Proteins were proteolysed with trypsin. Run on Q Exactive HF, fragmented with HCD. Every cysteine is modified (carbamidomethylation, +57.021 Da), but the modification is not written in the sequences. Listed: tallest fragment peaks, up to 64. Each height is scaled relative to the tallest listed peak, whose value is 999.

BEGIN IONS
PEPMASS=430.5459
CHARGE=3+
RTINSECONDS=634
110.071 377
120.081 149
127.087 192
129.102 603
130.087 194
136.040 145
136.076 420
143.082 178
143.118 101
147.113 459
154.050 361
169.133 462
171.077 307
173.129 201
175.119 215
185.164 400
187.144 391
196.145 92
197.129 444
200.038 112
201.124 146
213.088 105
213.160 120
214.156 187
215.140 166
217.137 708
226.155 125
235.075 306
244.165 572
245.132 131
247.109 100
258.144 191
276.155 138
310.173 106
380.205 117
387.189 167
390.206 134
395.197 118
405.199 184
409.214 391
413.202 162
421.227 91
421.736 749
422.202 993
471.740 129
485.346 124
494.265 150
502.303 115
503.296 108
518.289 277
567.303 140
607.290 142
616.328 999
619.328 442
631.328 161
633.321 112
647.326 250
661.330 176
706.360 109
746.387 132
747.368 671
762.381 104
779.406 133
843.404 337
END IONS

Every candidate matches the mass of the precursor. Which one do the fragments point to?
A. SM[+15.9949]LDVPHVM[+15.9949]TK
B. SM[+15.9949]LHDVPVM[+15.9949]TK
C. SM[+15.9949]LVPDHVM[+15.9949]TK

C
Matched fragment ions of the b and y series: 6 for A, 5 for B and 8 for C.

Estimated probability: 99%
Explained peaks: 110.071 [imm(H)], 129.102 [y1-H2O], 130.087 [y1-NH3], 147.113 [y1], 171.077 [b2-CH4SO], 235.075 [b2], 390.206 [y7-CH4SO^2+], 395.197 [y3], 409.214 [p-CH4SO^3+], 413.202 [y7-H2O^2+], 422.202 [y7^2+], 471.740 [y8^2+], 494.265 [y4], 631.328 [y5], 779.406 [y7-CH4SO], 843.404 [y7]